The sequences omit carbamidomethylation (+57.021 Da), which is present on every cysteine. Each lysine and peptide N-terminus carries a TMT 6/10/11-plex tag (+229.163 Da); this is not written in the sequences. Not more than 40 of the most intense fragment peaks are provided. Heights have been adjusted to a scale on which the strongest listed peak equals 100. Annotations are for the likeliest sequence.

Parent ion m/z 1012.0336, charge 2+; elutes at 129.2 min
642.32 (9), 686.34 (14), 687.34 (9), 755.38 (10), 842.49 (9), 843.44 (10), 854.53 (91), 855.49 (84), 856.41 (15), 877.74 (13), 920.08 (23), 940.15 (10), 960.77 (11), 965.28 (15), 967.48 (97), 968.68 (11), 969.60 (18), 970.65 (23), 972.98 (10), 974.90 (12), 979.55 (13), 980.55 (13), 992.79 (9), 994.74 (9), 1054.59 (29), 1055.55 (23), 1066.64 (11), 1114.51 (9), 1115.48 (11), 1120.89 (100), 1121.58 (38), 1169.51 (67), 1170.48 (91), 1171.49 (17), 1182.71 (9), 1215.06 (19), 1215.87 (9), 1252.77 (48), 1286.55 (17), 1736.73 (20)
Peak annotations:
642.32  b4
686.34  y6
755.38  b5
842.49  b6
854.53  y8
969.60  y9
1054.59  b8
1055.55  b8 13C
1066.64  y10-H2O
1169.51  b9
Call: EGPELSPDDPAGLLDLR [90%]
Molecular formula: C85[13C]4H144N21[15N]O31
Precursor mass error: +2.7 ppm
Cleavages seen: 6 of 16
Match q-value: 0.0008
Protein: Tumor necrosis factor ligand superfamily member 9 (TNFSF9, P41273)
Position in protein: 72-88
Order not shown by the fragments: E1-E4, P7-D8, P10-A11, G12-R17

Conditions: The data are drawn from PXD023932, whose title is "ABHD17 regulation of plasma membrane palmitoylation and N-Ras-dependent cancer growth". Origin (species): Homo sapiens. Sample conditions: strain: OCI-AML3; material: cells. Digestion protease: trypsin. Fragmented using CID. Expect fragment mass errors of up to 0.5 m/z.